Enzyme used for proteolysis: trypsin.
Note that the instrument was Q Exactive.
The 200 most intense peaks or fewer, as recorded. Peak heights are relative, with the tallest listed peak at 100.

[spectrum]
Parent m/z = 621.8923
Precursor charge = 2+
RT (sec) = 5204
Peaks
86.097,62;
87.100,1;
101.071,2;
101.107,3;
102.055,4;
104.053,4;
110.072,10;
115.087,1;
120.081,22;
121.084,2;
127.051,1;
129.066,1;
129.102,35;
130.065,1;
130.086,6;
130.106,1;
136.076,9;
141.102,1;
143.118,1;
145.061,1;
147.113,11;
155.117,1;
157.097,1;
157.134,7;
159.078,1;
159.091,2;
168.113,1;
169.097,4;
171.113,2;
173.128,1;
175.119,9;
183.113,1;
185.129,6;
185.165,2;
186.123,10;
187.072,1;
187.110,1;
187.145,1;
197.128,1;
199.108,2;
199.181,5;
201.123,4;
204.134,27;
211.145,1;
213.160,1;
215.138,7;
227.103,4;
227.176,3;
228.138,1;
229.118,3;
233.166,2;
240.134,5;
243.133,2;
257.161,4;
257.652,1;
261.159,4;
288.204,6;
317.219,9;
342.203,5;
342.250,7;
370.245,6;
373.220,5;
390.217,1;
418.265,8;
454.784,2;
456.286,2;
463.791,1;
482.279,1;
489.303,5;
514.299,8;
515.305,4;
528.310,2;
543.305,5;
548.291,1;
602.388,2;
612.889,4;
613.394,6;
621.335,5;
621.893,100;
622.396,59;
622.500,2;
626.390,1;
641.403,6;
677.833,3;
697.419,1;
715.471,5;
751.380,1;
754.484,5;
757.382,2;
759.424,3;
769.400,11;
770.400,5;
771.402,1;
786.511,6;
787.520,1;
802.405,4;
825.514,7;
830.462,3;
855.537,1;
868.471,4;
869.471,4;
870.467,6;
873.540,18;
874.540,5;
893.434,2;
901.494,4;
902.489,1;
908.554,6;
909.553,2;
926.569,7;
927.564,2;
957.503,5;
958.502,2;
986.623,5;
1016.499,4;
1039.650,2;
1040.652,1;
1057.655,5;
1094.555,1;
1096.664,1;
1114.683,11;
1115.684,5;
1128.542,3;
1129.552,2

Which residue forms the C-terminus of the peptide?
K, lysine.

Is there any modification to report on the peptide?
The answer is no.

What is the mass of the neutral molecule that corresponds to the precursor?
1241.770 Da; that is (m/z − 1.00728) times 2.

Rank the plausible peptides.
KGAISALLATLGK
Confidence: high

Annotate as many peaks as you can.
621.893  precursor^2+
86.097  imm L/I
622.396  precursor^2+ isotope
129.102  y1-H2O
204.134  y2
873.540  y9
1114.683  y12
147.113  y1
186.123  b2
317.219  y3
418.265  y4
215.138  internal TL
157.134  internal AI-CO
825.514  b9
342.250  a4
926.569  b10
370.245  b4
641.403  b7
613.394  precursor-H2O^2+ isotope
130.086  y1-NH3
185.129  internal AI
786.511  y8
908.554  b10-H2O
240.134  b3-NH3
986.623  y10
1057.655  y11
874.540  y9 isotope
1115.684  y12 isotope
199.181  internal LL-CO
715.471  y7
754.484  b8
489.303  y5
201.123  internal IS
612.889  precursor-H2O^2+
257.161  b3
169.097  b2-NH3
227.176  internal LL
101.107  a1
602.388  y6
909.553  b10-H2O isotope
171.113  internal LG
1039.650  b11
101.071  internal GA-CO
528.310  b6
454.784  b10-H2O^2+
1040.652  b11 isotope
1096.664  b12
855.537  y9-H2O
143.118  internal LG-CO
168.113  b2-H2O
183.113  internal IS-H2O
197.128  internal TL-H2O
787.520  y8 isotope
130.106  y1-H2O isotope
463.791  b10^2+
129.066  internal GA
173.128  internal IS-CO
187.145  internal TL-CO
187.110  y2-NH3
87.100  imm L/I isotope
159.078  internal SA

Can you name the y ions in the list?
y1, y2, y3, y4, y5, y6, y7, y8, y9, y10, y11 and y12.